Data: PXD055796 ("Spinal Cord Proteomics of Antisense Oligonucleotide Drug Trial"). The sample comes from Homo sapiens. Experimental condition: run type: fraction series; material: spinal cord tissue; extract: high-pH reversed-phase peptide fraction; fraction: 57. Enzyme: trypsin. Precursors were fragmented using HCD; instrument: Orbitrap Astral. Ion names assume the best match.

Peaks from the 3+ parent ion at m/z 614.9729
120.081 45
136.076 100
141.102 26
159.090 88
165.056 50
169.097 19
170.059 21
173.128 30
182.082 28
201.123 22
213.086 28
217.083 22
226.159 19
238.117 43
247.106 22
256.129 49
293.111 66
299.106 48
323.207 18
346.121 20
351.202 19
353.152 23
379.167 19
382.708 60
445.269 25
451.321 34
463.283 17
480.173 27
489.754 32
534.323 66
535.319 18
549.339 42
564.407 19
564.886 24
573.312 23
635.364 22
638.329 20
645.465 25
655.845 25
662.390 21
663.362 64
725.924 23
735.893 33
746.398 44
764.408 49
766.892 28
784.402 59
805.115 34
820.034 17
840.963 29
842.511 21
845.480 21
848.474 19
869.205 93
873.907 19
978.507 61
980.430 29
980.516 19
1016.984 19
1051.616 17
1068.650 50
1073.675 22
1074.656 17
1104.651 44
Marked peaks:
182.082,y1
980.430,y8
463.283,b2
534.323,b3
663.362,b4
764.408,b5
978.507,b7
293.111,y2-H2O
445.269,b2-H2O
746.398,b5-H2O
845.480,b6-H2O
635.364,a4
238.117,int(PAS-H2O)
256.129,int(PAS)
136.076,immonium Y
159.090,immonium W
Assignment: (+304.21)-ASAETVDPASLWEY
Match probability: 99%
PTMs: a TMTpro tag on the N-terminus
Chemical formula: C77[13C]7H124N16[15N]2O28
Calculated monoisotopic mass: 1841.9008 Da
Precursor error: -2.1 ppm
Explained intensity: 36%
Cleavages seen: 7 of 13
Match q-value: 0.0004
Precursor neutral mass: 1841.897 Da